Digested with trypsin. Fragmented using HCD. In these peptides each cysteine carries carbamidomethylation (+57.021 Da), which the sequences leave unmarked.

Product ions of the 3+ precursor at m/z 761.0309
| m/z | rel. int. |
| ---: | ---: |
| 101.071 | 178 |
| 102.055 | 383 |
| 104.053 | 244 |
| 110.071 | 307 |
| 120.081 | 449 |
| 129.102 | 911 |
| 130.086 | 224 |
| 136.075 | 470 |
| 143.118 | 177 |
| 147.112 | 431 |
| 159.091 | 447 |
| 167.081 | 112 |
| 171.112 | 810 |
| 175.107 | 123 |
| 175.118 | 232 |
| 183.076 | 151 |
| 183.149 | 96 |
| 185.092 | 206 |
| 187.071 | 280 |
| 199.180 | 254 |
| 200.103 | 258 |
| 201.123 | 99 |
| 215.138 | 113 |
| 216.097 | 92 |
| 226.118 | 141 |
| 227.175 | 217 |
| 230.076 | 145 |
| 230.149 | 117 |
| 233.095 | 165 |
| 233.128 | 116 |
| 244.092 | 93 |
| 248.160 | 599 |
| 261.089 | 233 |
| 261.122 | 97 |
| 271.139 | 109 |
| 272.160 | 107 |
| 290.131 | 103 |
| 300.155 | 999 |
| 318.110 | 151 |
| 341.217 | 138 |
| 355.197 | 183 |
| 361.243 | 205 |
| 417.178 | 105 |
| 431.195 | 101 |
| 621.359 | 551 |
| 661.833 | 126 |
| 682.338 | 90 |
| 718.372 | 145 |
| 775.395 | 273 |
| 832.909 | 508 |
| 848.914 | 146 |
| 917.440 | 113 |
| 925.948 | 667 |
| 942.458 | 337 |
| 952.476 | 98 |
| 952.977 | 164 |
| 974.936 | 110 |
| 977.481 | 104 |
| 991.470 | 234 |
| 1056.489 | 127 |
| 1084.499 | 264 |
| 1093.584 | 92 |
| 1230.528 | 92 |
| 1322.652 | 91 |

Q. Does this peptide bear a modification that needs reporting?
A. Yes, the following: deamidation on N6.

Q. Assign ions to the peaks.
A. immonium Q (101.071); immonium E (102.055); immonium M (104.053); y1-18 (129.102); y1-17 (130.086); immonium Y (136.075); a2 (143.118); y1 (147.112); immonium W (159.091); b2 (171.112); internal-GE (187.071); internal-IT (215.138); internal-QP (226.118); internal-N[Deamidated]N (230.076); y2-18 (230.149); internal-EM-28 (233.095); internal-PY-28 (233.128); y2 (248.160); internal-EM (261.089); internal-PY (261.122); a3 (272.160); b3 (300.155); internal-GEM (318.110); y3 (361.243); b4 (431.195); y5 (621.359); y11^2+ (661.833); y12^2+ (718.372); y13^2+ (775.395); y14^2+ (832.909); y15-17^2+ (917.440); y15^2+ (925.948); y16^2+ (991.470); y18^2+ (1084.499); y9 (1093.584); y11 (1322.652)

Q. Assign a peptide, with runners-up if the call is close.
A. {"LGEMWN[Deamidated]NLNDSEKQPYITK": 0.90, "LGEMWNN[Deamidated]LNDSEKQPYITK": 0.10}
These differ only in where the modification sits.